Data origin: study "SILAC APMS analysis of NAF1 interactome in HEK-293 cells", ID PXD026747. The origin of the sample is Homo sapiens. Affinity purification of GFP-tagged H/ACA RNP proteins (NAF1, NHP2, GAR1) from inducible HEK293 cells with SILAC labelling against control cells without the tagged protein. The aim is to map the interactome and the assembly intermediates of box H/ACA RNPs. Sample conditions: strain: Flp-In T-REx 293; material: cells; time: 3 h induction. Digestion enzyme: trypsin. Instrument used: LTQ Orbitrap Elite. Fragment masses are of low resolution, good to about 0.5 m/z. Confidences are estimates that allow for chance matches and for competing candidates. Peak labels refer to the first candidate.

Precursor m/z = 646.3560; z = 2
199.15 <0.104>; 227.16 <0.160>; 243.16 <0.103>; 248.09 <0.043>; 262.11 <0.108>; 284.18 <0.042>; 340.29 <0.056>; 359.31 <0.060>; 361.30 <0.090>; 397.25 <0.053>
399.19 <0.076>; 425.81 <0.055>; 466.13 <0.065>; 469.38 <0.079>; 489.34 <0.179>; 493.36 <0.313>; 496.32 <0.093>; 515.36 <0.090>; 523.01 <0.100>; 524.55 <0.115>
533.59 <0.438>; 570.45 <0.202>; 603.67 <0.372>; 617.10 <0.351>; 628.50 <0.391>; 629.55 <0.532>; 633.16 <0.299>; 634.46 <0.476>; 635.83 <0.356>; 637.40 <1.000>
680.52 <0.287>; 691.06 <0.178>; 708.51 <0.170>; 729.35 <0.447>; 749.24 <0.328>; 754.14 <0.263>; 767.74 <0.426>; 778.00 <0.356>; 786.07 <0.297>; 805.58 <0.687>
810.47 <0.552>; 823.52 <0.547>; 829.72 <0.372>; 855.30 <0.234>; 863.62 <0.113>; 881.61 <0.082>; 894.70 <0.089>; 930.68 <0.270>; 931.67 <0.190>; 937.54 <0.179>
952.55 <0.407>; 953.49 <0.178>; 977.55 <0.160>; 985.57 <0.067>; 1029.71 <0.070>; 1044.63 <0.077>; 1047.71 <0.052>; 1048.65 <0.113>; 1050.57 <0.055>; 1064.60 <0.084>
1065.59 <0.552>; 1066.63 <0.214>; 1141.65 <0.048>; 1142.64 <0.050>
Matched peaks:
y6 708.51
y7 +D 823.52
y8 +E 952.55
y9 +I 1065.59
y9 2+ 533.59
b2 +IL 227.16
b3 +I 340.29
b4 +E 469.38
b10 1141.65
y3-NH3 361.30
y4-NH3 489.34
y9-H2O 1047.71
y9-NH3 1048.65
y9-H2O 2+ 524.55
a2 199.15
parent-H2O 2+ 637.40
y8 M+1 953.49
y9 M+1 1066.63
Potential peptides:
1. ILIEDSDQNLK(+4) (very high, 99%)
Calculated mass: 1290.6969 Da
Intensity explained: 31%
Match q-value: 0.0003
Species: Homo sapiens
Measured neutral mass: 1290.697 Da
Order taken from the database: S6-L10